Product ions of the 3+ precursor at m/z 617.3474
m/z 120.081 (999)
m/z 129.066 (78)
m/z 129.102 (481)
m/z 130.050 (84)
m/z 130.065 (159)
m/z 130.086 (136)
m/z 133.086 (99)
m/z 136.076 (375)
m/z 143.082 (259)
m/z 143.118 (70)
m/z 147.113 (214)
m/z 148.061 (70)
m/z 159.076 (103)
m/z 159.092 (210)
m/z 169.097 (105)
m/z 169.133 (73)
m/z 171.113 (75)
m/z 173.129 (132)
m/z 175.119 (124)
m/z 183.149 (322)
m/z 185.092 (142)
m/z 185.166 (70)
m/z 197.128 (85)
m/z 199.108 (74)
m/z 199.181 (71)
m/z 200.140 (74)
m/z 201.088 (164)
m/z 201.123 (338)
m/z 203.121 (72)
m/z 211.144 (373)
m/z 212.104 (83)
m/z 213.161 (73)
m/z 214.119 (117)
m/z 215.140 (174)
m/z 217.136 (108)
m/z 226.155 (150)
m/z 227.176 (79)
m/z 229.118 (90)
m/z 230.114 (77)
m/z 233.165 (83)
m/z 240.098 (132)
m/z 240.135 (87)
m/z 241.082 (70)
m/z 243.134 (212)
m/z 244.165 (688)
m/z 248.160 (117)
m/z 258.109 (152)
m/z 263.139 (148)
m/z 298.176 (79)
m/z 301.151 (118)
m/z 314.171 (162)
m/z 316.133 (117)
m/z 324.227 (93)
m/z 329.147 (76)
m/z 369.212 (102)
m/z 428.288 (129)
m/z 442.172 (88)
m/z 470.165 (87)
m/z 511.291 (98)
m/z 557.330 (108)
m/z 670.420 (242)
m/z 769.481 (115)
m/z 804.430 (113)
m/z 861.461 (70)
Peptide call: AAASPLIAEQEVLEALPK (99%)
Mods: none
Molecular formula: C83H140N20O27
Error: +0.4 ppm
Protein's organism: Mus musculus
Cleavage: one end was not made by the enzyme
Stretches of unproven order: P5-L6, I7-E11, A15-L16
Peak annotations: 147.11 = y1; 244.17 = y2; 428.29 = y4; 557.33 = y5; 670.42 = y6; 769.48 = y7; 143.08 = b2; 214.12 = b3; 301.15 = b4; 511.29 = b6; 129.10 = y1-H2O; 130.09 = y1-NH3; 226.16 = y2-H2O; 212.10 = internal AAS-H2O; 230.11 = internal AAS; 298.18 = internal SPL; 314.17 = internal IAE; 324.23 = internal PLI; 329.15 = internal AEQ; 369.21 = internal ASPL

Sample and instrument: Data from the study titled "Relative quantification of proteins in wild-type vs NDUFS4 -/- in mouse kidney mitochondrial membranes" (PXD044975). Sample from Mus musculus. Enzymatic digestion was performed using trypsin. Recorded with HCD fragmentation (instrument: Q Exactive HF).